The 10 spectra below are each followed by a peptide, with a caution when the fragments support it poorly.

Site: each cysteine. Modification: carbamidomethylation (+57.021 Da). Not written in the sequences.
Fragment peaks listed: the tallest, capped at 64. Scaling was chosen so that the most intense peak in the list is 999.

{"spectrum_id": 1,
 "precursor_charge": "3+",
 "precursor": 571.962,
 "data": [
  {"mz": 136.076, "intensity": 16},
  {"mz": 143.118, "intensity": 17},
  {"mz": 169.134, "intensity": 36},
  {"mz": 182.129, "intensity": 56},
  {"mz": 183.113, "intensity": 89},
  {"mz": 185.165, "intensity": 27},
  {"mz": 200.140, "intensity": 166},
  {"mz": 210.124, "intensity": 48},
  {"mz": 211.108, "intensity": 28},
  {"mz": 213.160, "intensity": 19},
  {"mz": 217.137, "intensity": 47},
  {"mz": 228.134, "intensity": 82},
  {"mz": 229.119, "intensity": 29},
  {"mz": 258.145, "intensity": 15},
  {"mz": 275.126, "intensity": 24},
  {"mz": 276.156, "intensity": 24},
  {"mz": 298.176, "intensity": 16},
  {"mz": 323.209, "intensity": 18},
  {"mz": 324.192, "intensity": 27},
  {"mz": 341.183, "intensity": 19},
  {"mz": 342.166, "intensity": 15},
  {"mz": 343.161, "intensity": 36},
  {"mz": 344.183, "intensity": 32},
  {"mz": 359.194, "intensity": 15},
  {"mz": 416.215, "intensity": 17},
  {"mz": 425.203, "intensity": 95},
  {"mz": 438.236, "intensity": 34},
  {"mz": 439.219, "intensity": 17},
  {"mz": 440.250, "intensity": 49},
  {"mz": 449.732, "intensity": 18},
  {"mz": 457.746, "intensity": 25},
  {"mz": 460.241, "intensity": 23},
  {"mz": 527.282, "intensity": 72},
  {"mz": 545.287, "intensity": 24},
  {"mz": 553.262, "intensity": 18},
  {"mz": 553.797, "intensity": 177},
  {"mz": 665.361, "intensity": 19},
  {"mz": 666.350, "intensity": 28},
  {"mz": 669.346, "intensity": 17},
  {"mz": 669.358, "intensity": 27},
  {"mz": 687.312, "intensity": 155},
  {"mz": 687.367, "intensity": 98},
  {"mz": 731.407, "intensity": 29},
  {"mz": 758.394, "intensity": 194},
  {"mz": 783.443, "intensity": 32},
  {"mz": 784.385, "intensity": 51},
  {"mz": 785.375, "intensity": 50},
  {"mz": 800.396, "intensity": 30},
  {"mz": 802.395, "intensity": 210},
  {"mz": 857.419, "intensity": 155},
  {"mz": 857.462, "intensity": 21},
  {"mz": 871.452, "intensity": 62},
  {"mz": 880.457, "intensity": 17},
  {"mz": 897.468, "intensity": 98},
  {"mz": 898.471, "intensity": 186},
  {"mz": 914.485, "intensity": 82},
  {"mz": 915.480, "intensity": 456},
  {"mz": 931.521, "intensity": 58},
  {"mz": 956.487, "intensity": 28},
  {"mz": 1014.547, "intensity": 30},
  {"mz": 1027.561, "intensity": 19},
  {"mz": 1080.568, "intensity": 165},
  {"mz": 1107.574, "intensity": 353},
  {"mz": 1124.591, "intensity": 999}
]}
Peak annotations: y4 at 440.250 | y5 +S at 527.282 | y6 +C at 687.312 | y7 +I at 800.396 | y8 +G at 857.419 | y9 +V at 956.487 | b2 +HH at 275.126 | b6++ at 344.183 | b7 +A at 758.394 | b8 +V at 857.462 | b9 +G at 914.485 | b9++ at 457.746 | b10 +I at 1027.561 | b6-H2O at 669.346
Peptide call: HHPTTLAVGICSPASR(+10)
Reliability: 99%
Other possibilities: none in contention
Chemical formula: C66[13C]6H118N20[15N]4O22S
Theoretical neutral mass: 1712.8656 Da
Bonds covered: 8 of 15
Protein's organism: Homo sapiens

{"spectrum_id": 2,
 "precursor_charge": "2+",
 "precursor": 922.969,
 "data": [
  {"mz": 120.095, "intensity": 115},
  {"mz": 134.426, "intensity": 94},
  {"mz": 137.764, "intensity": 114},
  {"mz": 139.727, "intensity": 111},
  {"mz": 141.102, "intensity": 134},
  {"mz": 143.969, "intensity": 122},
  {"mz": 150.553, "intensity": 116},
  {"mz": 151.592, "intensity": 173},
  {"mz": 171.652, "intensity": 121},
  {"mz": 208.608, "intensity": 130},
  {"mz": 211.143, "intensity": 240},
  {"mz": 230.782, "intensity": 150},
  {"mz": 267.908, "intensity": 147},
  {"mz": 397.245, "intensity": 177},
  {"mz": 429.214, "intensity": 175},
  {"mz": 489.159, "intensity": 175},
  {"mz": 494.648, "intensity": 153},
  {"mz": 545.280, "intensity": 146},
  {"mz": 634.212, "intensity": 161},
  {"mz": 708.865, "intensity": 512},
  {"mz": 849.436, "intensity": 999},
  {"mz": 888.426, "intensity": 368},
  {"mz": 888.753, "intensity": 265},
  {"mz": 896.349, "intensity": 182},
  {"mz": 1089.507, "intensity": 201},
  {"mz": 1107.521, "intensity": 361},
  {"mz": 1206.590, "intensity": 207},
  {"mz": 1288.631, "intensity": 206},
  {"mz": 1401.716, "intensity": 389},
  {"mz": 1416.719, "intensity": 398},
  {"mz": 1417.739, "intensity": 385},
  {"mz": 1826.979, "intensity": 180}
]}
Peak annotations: y7 at 849.436 | y9 +EE at 1107.521 | y10 +V at 1206.590 | y12 +PL at 1416.719 | y12++ at 708.865 | b3 +LWE at 429.214 | y9-H2O at 1089.507
Peptide call: LWEPLVEEPPADQWK(+8)
Reliability: 90%
Other possibilities: none in contention
Chemical formula: C81[13C]6H125N17[15N]2O25
Theoretical neutral mass: 1843.9236 Da
Bonds covered: 4 of 14
Protein's organism: Homo sapiens

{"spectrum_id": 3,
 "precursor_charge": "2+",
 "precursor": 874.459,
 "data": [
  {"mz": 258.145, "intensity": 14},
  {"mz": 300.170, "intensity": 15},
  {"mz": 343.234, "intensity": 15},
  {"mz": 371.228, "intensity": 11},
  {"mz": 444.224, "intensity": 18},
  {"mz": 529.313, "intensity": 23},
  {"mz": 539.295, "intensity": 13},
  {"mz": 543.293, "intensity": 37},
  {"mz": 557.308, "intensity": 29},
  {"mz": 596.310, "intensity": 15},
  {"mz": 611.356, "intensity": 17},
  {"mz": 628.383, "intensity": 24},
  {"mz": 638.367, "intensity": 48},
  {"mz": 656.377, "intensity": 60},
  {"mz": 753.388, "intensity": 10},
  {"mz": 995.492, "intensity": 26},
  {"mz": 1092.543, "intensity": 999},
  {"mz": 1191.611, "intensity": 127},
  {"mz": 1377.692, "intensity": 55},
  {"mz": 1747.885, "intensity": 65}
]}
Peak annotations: y8 at 753.388 | y11 +GGQ at 995.492 | y12 +P at 1092.543 | y13 +V at 1191.611 | y13++ at 596.310 | y14 +W at 1377.692 | b3 +LGS at 258.145 | b4 +L at 371.228 | b5 +W at 557.308 | b6 +V at 656.377 | b5-H2O at 539.295 | b6-H2O at 638.367 | a4 at 343.234 | a5 at 529.313 | a6 at 628.383 | int LW at 300.170 | int GSLW at 444.224
Peptide call: LGSLWVPGGQGGSGNPVR(+10)
Reliability: 90%
Other possibilities: none in contention
Chemical formula: C70[13C]6H120N20[15N]4O23
Theoretical neutral mass: 1746.9041 Da
Bonds covered: 6 of 17
Protein's organism: Homo sapiens

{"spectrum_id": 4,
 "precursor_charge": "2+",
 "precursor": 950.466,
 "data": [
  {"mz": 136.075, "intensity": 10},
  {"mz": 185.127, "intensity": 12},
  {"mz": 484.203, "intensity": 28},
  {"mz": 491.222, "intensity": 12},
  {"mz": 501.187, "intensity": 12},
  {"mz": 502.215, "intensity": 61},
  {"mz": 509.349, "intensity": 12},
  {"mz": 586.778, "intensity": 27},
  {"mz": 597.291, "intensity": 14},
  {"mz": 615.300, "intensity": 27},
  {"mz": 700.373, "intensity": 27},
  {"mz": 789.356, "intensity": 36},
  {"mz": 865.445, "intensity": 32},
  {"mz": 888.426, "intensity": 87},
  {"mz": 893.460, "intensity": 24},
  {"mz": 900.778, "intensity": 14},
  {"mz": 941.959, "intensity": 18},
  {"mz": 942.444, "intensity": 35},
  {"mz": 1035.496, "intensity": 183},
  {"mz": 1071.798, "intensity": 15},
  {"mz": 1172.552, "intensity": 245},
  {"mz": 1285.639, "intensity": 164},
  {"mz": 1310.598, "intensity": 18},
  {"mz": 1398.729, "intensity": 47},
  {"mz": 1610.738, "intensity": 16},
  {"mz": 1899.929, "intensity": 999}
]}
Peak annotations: y1 +R(+10) at 185.127 | y6 at 789.356 | y7 +V at 888.426 | y8 +F at 1035.496 | y9 +H at 1172.552 | y9++ at 586.778 | y10 +L at 1285.639 | y11 +I at 1398.729 | b5 at 502.215 | b6 +I at 615.300 | b8 +LH at 865.445 | b5-H2O at 484.203 | b6-H2O at 597.291 | prec-NH3++ at 941.959 | prec at 1899.929
Peptide call: DGSELILHFVTQCNTR(+10)
Reliability: 90%
Other possibilities: none in contention
Chemical formula: C74[13C]6H128N20[15N]4O27S
Theoretical neutral mass: 1898.9184 Da
Bonds covered: 7 of 15
Protein's organism: Homo sapiens

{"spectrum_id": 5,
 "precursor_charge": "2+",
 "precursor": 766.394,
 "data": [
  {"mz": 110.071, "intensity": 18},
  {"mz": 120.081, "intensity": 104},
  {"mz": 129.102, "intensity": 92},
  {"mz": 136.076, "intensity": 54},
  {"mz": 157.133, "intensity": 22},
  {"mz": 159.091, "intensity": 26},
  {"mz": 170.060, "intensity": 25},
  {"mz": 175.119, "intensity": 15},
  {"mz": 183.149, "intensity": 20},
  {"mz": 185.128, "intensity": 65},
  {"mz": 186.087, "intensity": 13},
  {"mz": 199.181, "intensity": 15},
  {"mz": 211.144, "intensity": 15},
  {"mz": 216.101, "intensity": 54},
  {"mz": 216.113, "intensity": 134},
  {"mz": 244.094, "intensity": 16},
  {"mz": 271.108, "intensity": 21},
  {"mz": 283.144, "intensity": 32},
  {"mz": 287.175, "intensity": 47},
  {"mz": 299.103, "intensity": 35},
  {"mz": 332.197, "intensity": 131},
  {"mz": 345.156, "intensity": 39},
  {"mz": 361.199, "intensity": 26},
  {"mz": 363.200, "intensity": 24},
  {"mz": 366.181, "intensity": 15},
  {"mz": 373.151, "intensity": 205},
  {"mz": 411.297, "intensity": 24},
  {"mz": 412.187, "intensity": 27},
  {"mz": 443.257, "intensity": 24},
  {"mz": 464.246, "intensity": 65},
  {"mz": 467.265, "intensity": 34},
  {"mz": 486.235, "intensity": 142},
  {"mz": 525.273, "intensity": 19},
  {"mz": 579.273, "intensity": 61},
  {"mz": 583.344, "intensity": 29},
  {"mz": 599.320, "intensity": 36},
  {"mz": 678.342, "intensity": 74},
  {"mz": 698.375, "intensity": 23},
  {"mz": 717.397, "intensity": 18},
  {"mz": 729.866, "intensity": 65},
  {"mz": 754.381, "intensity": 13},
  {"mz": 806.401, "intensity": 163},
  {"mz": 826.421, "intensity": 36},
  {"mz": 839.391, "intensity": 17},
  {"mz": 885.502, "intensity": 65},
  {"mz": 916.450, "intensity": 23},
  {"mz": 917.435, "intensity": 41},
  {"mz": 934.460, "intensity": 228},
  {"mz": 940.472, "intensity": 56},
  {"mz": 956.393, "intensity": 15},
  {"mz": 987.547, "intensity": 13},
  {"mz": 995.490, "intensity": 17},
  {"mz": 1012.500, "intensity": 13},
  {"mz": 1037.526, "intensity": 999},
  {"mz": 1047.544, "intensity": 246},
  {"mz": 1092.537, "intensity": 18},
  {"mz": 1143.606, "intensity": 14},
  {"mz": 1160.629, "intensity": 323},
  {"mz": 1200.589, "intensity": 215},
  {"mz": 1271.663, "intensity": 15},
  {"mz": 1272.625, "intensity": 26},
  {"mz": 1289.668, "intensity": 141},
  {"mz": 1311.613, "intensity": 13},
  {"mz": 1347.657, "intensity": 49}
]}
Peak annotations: y3 +ILR(+10) at 411.297 | y5 +GD at 583.344 | y6 +D at 698.375 | y8 +NQ at 940.472 | y9 +P at 1037.526 | y10 +Y at 1200.589 | b2 +LA at 185.128 | b3 +F at 332.197 | b12 at 1347.657 | a2 at 157.133 | immonium F at 120.081 | immonium Y at 136.076
Peptide call: LAFYPNQDGDILR(+10)
Reliability: 99%
Other possibilities: none in contention
Chemical formula: C63[13C]6H104N14[15N]4O21
Theoretical neutral mass: 1530.7706 Da
Bonds covered: 8 of 12
Protein's organism: Homo sapiens

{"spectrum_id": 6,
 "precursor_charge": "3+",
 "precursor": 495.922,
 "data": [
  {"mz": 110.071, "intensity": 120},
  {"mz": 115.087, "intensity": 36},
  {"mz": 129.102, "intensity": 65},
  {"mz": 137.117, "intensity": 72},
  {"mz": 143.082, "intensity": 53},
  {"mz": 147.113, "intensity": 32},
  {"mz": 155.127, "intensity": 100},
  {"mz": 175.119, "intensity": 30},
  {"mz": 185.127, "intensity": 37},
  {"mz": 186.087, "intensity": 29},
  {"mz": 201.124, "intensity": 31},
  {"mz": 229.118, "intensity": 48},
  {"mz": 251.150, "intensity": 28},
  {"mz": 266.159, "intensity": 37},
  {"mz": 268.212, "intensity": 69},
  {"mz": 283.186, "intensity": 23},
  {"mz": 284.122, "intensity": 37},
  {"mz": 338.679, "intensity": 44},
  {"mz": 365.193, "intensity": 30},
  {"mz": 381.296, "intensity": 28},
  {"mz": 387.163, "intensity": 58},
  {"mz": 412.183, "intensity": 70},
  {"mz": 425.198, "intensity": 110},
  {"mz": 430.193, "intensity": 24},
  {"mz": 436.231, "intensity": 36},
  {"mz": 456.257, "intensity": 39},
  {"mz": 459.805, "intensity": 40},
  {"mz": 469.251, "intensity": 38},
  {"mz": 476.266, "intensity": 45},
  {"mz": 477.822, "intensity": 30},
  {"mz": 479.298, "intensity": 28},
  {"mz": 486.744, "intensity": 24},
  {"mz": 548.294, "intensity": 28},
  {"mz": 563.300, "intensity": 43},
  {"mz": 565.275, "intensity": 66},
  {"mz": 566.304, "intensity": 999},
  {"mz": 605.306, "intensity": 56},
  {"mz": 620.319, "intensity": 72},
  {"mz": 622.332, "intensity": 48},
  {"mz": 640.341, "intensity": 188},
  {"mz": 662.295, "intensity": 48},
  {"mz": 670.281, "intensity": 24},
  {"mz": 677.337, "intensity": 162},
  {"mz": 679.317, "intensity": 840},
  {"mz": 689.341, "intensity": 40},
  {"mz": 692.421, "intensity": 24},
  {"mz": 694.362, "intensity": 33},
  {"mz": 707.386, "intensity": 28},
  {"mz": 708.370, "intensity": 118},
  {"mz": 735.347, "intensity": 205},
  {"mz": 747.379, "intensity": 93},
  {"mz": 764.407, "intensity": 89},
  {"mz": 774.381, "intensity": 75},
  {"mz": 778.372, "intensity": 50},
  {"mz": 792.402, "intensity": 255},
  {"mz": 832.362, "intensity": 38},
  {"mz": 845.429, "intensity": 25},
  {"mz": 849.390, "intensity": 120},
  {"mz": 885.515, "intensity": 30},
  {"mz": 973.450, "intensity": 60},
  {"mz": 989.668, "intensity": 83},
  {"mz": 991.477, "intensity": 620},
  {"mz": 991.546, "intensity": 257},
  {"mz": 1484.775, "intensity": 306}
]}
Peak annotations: y1 +K(+8) at 155.127 | y2 +Q at 283.186 | y4 +GE at 469.251 | y5 +P at 566.304 | y6 +Q at 694.362 | b2 +IH at 251.150 | b3 +N at 365.193 | b4 +A at 436.231 | b5 +E at 565.275 | b6 +N at 679.317 | b7 +I at 792.402 | y1-H2O at 137.117 | y2-NH3 at 266.159 | y5-H2O at 548.294 | y6-NH3 at 677.337 | y6-H2O++ at 338.679 | b6-NH3 at 662.295 | a7 at 764.407 | int NA at 186.087 | int PGE at 284.122 | int QPGE at 412.183 | immonium H at 110.071
Peptide call: IHNAENIQPGEQK(+8)
Reliability: 99%
Other possibilities: none in contention
Chemical formula: C56[13C]6H100N18[15N]2O22
Theoretical neutral mass: 1484.7463 Da
Bonds covered: 10 of 12
Protein's organism: Homo sapiens

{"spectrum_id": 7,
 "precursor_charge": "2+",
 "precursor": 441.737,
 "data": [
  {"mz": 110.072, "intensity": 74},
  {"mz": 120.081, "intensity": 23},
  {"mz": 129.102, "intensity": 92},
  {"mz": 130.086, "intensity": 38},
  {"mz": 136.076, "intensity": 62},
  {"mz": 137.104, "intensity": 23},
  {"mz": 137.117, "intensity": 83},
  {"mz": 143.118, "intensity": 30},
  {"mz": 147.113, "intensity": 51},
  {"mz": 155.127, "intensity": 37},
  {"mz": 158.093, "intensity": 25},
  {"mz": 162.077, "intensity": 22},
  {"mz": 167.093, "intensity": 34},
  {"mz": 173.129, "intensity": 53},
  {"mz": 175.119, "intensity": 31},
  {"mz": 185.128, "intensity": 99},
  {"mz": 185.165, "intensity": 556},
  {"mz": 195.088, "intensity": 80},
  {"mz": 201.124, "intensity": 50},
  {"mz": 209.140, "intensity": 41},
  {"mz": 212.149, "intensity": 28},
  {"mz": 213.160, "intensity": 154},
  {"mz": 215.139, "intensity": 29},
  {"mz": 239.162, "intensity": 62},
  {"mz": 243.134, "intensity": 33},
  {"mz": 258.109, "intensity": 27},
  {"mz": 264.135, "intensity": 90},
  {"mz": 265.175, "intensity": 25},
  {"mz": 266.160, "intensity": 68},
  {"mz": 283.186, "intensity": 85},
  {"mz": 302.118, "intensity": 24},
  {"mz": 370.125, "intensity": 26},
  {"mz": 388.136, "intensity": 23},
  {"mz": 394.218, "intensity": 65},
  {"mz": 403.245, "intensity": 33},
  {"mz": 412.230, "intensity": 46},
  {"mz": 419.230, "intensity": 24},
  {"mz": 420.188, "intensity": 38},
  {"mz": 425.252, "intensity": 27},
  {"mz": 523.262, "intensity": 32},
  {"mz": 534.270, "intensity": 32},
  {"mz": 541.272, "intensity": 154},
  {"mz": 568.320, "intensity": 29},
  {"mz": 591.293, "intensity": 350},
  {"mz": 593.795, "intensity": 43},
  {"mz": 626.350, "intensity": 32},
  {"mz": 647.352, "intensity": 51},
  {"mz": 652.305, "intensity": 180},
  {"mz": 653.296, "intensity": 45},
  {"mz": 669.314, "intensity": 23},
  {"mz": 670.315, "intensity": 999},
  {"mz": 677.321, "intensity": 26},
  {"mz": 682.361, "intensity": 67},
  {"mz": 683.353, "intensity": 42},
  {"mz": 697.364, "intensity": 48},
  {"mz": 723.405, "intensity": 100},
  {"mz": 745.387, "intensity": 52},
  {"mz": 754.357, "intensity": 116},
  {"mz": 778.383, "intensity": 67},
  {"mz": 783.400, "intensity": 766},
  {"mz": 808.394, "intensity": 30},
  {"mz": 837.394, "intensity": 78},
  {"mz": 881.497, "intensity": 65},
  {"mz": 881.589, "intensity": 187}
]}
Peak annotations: y1 +K(+8) at 155.127 | y2 +Q at 283.186 | y3 +E at 412.230 | y4 +E at 541.272 | y5 +E at 670.315 | y6 +L at 783.400 | b2 +VL at 213.160 | y1-H2O at 137.117 | y2-H2O at 265.175 | y2-NH3 at 266.160 | y3-H2O at 394.218 | y4-H2O at 523.262 | y5-H2O at 652.305 | a2 at 185.165 | int LE-CO at 215.139 | int LE at 243.134 | int EQ at 258.109 | int EEE-H2O at 370.125 | int EEE at 388.136
Peptide call: VLEEEQK(+8)
Reliability: 99%
Other possibilities: none in contention
Chemical formula: C31[13C]6H63N7[15N]2O15
Theoretical neutral mass: 881.4586 Da
Bonds covered: 6 of 6
Protein's organism: Homo sapiens

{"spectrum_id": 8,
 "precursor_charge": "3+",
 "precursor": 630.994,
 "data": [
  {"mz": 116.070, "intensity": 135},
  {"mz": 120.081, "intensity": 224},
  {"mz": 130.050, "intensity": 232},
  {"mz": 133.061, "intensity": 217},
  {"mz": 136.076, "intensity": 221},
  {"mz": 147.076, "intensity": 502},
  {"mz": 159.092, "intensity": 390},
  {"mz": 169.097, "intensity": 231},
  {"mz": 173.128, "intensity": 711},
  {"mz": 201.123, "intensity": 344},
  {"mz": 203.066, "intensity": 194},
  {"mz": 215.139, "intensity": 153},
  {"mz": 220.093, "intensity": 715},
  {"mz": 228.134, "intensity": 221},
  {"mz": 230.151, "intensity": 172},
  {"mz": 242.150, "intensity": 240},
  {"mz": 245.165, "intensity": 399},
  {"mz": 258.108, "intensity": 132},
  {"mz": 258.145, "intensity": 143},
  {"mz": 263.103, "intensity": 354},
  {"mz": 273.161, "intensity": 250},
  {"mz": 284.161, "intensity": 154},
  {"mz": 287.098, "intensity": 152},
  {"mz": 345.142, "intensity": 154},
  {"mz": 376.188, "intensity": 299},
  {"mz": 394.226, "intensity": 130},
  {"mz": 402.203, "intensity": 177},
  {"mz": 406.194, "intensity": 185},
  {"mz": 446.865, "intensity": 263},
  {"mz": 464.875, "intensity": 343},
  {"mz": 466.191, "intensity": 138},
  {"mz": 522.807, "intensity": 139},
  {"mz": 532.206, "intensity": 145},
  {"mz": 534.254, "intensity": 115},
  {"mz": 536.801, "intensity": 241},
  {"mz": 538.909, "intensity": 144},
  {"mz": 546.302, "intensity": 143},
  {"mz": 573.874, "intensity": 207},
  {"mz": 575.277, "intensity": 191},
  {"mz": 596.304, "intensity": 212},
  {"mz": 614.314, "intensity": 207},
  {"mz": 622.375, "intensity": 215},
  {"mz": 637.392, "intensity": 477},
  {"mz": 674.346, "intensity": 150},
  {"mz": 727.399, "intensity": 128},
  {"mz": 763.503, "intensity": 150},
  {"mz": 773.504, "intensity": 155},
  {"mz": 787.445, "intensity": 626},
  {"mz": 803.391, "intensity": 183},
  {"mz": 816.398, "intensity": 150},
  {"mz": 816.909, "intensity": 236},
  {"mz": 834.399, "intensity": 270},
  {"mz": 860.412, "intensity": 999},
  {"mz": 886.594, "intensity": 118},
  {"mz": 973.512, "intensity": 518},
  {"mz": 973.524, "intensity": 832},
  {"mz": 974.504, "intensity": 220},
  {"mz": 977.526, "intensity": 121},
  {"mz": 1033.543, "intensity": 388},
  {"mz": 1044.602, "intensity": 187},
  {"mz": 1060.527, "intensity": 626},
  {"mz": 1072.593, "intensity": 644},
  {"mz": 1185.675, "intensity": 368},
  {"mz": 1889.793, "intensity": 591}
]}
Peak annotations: y1 +Q at 147.076 | b4 at 546.302 | b6 +LQ at 787.445 | b6++ at 394.226 | b7 +W at 973.524 | b8 +V at 1072.593 | b8++ at 536.801 | b9 +L at 1185.675 | y1-NH3 at 130.050 | y2-NH3 at 258.108 | y3-NH3 at 345.142 | a8 at 1044.602 | immonium W at 159.092
Peptide call: R(+10)HEILQWVLQTDSQQ
Reliability: 90%
Other possibilities: none in contention
Chemical formula: C76[13C]6H129N21[15N]4O26
Theoretical neutral mass: 1889.9623 Da
Bonds covered: 6 of 14
Protein's organism: Homo sapiens

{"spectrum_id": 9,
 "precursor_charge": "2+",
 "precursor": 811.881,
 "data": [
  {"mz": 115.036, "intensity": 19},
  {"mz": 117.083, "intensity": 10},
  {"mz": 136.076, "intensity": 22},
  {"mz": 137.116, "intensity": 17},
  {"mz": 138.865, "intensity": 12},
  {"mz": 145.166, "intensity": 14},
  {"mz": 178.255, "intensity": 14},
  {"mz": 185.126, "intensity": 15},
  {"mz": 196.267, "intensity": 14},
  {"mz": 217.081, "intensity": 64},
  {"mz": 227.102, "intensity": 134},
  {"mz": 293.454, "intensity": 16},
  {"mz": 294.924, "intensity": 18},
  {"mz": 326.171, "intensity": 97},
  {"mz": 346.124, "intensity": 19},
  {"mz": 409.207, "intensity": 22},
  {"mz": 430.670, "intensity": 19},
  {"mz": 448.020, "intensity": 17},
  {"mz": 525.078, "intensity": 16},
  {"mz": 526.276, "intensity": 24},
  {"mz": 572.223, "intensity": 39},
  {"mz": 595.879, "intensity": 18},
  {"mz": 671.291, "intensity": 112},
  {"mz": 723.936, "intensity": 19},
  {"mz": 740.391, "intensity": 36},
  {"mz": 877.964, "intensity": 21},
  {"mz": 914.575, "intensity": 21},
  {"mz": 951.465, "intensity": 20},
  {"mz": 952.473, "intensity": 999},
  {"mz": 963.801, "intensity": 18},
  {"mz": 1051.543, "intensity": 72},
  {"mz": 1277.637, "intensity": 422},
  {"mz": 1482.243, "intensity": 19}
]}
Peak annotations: y1 +R(+10) at 185.126 | y6 at 740.391 | y8 +PD at 952.473 | y9 +V at 1051.543 | y9++ at 526.276 | y11 +PE at 1277.637 | b2 +SE at 217.081 | b3 +E at 346.124 | b5 +PE at 572.223 | b6 +V at 671.291 | int EP at 227.102 | int PEV at 326.171
Peptide call: SEEPEVPDQEGLQR(+10)
Reliability: 90%
Other possibilities: none in contention
Chemical formula: C60[13C]6H105N15[15N]4O28
Theoretical neutral mass: 1621.7459 Da
Bonds covered: 6 of 13
Protein's organism: Homo sapiens

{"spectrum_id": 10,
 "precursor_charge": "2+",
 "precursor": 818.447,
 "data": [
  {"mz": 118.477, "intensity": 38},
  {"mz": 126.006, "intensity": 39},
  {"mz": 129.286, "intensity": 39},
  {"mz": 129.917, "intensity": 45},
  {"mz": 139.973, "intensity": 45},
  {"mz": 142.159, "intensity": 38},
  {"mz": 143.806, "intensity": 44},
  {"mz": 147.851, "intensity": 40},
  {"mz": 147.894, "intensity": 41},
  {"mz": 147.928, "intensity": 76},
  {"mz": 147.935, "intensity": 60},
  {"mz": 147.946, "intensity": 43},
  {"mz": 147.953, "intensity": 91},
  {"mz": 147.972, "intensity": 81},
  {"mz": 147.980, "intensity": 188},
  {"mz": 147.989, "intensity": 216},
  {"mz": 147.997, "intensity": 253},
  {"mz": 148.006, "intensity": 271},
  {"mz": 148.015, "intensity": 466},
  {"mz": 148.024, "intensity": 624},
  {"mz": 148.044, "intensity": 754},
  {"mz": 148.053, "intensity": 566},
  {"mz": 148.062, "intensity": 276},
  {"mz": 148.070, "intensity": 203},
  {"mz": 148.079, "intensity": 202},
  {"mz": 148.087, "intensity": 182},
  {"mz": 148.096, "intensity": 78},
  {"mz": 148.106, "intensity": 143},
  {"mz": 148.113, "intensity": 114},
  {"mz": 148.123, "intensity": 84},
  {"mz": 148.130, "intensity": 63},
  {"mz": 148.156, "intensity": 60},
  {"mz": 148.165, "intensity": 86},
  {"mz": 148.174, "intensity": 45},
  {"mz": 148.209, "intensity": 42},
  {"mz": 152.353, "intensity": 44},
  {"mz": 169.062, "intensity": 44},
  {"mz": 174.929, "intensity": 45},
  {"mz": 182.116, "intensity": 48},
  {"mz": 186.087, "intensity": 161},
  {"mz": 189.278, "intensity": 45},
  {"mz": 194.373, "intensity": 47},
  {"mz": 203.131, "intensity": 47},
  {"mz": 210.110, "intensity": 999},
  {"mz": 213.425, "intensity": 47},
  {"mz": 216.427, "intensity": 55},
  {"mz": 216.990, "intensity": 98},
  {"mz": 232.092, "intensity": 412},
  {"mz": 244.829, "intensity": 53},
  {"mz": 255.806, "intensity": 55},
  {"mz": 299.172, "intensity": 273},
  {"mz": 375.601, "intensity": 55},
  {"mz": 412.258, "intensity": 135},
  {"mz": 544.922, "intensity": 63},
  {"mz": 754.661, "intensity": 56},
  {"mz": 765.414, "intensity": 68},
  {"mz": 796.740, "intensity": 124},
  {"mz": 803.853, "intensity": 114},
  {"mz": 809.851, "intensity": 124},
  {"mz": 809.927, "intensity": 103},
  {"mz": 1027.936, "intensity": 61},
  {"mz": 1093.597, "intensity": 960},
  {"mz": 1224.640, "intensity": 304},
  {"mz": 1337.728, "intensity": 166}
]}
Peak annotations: y10 at 1093.597 | y11 +M at 1224.640 | y12 +L at 1337.728 | b2 +GQ at 186.087 | b3 +I at 299.172 | b4 +L at 412.258 | b2-NH3 at 169.062 | prec-NH3++ at 809.927
Peptide call: GQILMPNIGYGSNK(+8)K(+8)
Reliability: 45%
Other possibilities: none in contention

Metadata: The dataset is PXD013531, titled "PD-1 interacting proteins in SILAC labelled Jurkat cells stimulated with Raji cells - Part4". Species sampled: Homo sapiens. The study identifies proteins that interact with PD-1 in Jurkat T cells expressing Twin-Strep-tagged PD-1 after contact with SILAC heavy-labelled Raji B cells, expressing or lacking PD-L1, that present the superantigen SEE. Cells were analysed before stimulation and after 2 min of stimulation, in three independent replicates. The proteins had been digested by trypsin. MS/MS acquired on Orbitrap Fusion Lumos. Fragments with a clear isotope pattern were recalculated as singly charged ions.